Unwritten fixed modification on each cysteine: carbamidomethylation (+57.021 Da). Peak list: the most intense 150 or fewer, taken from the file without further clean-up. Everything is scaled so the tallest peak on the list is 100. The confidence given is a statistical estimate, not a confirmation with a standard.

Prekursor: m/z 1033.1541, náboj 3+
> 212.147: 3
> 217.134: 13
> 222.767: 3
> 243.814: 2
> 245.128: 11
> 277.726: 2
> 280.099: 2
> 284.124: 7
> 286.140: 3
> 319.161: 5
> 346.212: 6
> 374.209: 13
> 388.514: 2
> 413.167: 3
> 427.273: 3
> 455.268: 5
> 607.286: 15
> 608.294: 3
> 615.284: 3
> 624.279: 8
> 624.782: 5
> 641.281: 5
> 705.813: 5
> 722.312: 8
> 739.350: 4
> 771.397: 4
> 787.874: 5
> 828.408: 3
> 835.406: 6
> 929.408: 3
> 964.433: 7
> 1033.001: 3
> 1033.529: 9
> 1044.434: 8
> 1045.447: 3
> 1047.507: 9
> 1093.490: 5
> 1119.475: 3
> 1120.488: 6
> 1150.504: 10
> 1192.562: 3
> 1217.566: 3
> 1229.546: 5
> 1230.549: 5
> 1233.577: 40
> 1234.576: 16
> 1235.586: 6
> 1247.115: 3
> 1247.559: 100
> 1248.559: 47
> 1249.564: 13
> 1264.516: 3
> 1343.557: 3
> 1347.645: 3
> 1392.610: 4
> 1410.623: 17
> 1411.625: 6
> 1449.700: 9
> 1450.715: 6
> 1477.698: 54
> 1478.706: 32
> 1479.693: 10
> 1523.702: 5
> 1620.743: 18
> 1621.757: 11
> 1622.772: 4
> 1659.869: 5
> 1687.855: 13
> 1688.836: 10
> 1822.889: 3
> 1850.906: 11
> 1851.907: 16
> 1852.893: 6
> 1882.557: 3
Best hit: LGDSEIRFEGEPFPLYPGEELDCKDGK
Match confidence: high, 99%
Matched intensity: 84%
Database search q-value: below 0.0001
Species: Leishmania tarentolae
Interpreted peaks: 319.161 = y(3), 607.286 = y(5), 722.312 = y(6), 835.406 = y(7), 964.433 = y(8), 1093.490 = y(9), 1150.504 = y(10), 1247.559 = y(11), 624.279 = y(11)²⁺, 1410.623 = y(12), 705.813 = y(12)²⁺, 1523.702 = y(13), 1620.743 = y(14), 286.140 = b(3), 771.397 = b(7), 1047.507 = b(9), 1233.577 = b(11), 1477.698 = b(13), 739.350 = b(13)²⁺, 787.874 = b(14)²⁺, 1687.855 = b(15), 1850.906 = b(16), 1229.546 = y(11)-H2O, 615.284 = y(11)-H2O²⁺, 1392.610 = y(12)-H2O, 1449.700 = a(13), 1822.889 = a(16), 217.134 = internal PF-CO, 245.128 = internal PF, 284.124 = internal GEP, 374.209 = internal PLY, 413.167 = internal EGEP, 455.268 = internal PFPL, 641.281 = internal PGEELD, 608.294 = y(5) 13C, 624.782 = y(11)²⁺ 13C, 1230.549 = y(11)-H2O 13C, 1234.576 = b(11) 13C, 1235.586 = b(11) 13C2, 1248.559 = y(11) 13C, 1249.564 = y(11) 13C2, 1411.625 = y(12) 13C, 1450.715 = a(13) 13C, 1478.706 = b(13) 13C, 1621.757 = y(14) 13C, 1622.772 = y(14) 13C2, 1851.907 = b(16) 13C

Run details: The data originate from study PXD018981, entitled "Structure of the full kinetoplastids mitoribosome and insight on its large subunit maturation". Species listed for the study: Leishmania tarentolae and Trypanosoma cruzi cruzi. Protease used: trypsin. The spectra come from Q Exactive, and fragmentation was by HCD.